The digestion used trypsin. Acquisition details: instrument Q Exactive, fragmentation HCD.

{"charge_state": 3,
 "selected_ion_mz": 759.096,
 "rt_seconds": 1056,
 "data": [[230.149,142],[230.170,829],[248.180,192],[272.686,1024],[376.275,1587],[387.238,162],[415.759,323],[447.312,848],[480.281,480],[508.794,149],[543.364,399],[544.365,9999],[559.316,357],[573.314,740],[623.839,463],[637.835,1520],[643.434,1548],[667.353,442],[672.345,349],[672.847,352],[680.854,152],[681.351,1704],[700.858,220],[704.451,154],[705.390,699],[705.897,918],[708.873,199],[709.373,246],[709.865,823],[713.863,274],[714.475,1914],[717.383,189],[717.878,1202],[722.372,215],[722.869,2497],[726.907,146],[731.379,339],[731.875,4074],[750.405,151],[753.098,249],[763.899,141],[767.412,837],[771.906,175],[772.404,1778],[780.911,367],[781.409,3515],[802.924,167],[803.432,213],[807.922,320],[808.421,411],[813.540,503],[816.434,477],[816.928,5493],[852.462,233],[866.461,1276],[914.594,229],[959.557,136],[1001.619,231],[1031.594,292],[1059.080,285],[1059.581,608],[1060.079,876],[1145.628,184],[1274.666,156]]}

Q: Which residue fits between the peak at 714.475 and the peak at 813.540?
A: The two peaks differ by 99.065; this matches valine (V), residue mass 99.068.

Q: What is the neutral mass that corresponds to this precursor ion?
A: That works out to 2274.266 Da: (m/z − 1.00728) × 3.

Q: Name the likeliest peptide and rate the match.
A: [TMT6plex]-NK[TMT6plex]EEGEESTVAVPAK[TMT6plex]
Confidence: 0.99
Competing matches: none

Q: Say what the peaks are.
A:
- intact tag, 230.170
- y3^2, 272.686
- y1, 376.275
- b3^2, 415.759
- y2, 447.312
- b4^2, 480.281
- b5^2, 508.794
- y3, 544.365
- b6^2, 573.314
- b7^2, 637.835
- y4, 643.434
- b8-18^2, 672.345
- b8-18^2 M+1, 672.847
- b8^2, 681.351
- y5, 714.475
- b9-18^2, 722.869
- b9^2, 731.875
- precursor-18^3, 753.098
- b10-18^2, 772.404
- b10^2, 781.409
- b11-18^2, 807.922
- b11-17^2, 808.421
- y6, 813.540
- b11^2, 816.928
- b12^2, 866.461
- y7, 914.594
- b4, 959.557
- y8, 1001.619
- b6, 1145.628
- b7, 1274.666

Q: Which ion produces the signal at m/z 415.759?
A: You are looking at b3^2 at m/z 415.759, which corresponds to the first 3 residues (NKE), charge 2+.